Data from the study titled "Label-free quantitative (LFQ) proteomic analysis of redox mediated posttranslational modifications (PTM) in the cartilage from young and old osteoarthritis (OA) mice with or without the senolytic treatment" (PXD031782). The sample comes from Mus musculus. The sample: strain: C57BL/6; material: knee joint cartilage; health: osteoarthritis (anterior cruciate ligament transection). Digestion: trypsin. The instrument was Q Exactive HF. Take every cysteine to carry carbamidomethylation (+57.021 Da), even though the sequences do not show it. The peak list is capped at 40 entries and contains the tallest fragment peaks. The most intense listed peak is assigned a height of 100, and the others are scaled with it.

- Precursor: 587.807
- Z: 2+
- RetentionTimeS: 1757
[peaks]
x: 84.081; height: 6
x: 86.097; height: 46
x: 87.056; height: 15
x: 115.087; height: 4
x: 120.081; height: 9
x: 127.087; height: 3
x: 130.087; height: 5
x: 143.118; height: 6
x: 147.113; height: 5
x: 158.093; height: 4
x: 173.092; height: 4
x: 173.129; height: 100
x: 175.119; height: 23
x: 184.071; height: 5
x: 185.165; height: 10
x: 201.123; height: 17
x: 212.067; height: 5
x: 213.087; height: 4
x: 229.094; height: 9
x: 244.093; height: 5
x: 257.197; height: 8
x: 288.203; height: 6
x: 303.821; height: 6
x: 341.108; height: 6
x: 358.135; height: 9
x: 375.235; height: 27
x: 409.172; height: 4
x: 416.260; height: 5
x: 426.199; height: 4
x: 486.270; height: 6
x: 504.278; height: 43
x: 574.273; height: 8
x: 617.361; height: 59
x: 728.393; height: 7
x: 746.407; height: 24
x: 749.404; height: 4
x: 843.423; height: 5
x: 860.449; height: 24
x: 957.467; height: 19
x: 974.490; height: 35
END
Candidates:
1. SLNNQ[Deamidated]IESIR (prob. 0.98)
Mods: deamidation on Q5
Chemical formula: C48H83N15O19
Explained intensity: 81%
Backbone bonds with an ion: 8 of 9
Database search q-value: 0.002
Interpreted peaks:
ion	m/z
y(1)	175.119
y(2)	288.203
y(3)	375.235
y(4)	504.278
y(5)	617.361
y(6)	746.407
y(7)	860.449
y(8)	974.490
b(2)	201.123
y(1)-NH3	158.093
y(4)-H2O	486.270
y(6)-H2O	728.393
y(7)-NH3	843.423
y(8)-NH3	957.467
a(2)	173.129
internal NN	229.094
internal NQ[Deamidated]	244.093
internal NNQ[Deamidated]	358.135
imm(L/I)	86.097
imm(N)	87.056